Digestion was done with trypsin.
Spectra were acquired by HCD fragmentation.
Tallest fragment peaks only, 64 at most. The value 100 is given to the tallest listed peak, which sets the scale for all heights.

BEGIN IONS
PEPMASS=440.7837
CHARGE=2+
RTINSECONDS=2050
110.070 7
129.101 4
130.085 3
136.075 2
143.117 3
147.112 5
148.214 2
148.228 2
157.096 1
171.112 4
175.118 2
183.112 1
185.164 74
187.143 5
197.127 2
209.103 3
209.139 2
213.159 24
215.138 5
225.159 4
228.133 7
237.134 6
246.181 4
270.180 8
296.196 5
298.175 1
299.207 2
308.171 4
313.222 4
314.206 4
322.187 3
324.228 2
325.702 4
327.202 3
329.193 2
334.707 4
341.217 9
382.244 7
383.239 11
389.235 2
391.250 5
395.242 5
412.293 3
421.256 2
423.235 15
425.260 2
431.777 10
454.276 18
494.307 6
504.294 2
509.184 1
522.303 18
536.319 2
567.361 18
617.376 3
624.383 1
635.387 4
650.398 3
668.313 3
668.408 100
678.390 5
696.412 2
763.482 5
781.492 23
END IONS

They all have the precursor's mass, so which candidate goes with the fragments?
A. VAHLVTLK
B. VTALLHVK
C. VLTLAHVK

C, sequence VLTLAHVK. b and y ions matched to peaks: 6 for A, 6 for B and 12 for C.

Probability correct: 0.99
Identified fragments: y6 = 668.408, a2 = 185.164, b2 = 213.159, y7 = 781.492, y5 = 567.361, y4 = 454.276, int(TLAH) = 423.235, y3 = 383.239, precursor-H2O^2 = 431.777, y7-H2O^2 = 382.244, imm. H = 110.070, int(HV) = 237.134, b3-H2O = 296.196, y7^2 = 391.250, y7-H2O = 763.482, int(LT-CO) = 187.143, y1 = 147.112, int(LT) = 215.138, int(AHV) = 308.171, y6^2 = 334.707, y1-H2O = 129.101, y6-H2O^2 = 325.702, y2 = 246.181, b6 = 635.387, b3 = 314.206, y6-H2O = 650.398, int(LAH) = 322.187, int(AH) = 209.103, b6-H2O = 617.376, y1-NH3 = 130.085, int(LT-H2O) = 197.127, int(LAHV) = 421.256, int(HV-CO) = 209.139